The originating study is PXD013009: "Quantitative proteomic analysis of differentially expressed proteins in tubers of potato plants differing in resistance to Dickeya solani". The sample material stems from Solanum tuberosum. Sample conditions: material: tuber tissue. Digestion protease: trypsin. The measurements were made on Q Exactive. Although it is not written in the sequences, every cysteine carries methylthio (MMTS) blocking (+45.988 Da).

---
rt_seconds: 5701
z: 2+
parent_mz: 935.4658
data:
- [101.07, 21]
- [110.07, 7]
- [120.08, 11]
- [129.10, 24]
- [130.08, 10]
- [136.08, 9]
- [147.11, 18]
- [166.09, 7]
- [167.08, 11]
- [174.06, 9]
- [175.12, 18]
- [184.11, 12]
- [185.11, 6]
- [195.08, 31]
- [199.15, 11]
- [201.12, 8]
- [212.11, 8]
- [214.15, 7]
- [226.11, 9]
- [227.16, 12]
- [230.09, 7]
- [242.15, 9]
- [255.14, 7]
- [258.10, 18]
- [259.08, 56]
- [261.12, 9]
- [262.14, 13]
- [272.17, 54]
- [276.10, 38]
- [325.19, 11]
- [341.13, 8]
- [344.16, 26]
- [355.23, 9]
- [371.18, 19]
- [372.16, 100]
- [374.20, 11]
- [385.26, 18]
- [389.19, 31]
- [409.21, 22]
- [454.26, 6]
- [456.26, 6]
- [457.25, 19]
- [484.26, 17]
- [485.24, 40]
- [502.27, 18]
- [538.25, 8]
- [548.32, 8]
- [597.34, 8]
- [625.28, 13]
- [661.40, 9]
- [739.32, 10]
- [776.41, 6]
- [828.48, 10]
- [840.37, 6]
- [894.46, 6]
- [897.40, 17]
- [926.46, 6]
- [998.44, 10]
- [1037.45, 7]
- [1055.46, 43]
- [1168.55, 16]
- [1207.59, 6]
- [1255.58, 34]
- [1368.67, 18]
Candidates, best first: {"QM(+15.99)LLLSLGTGTNSEFDK": 0.99}
Calculated monoisotopic mass: 1868.9190 Da; Mass error: -1.0 ppm; Intensity explained: 58%; Measured neutral mass: 1868.917 Da; Residues whose order the peaks leave open: Q1-M2
Peak assignments:
147.11,y1
262.14,y2
409.21,y3
538.25,y4
625.28,y5
739.32,y6
840.37,y7
897.40,y8
998.44,y9
1055.46,y10
1168.55,y11
1255.58,y12
1368.67,y13
276.10,b2
389.19,b3
502.27,b4
1037.45,y10-H2O
259.08,b2-NH3
325.19,b3-CH4SO
371.18,b3-H2O
372.16,b3-NH3
484.26,b4-H2O
485.24,b4-NH3
597.34,b5-H2O
101.07,a1
926.46,precursor-H2O++
120.08,F immonium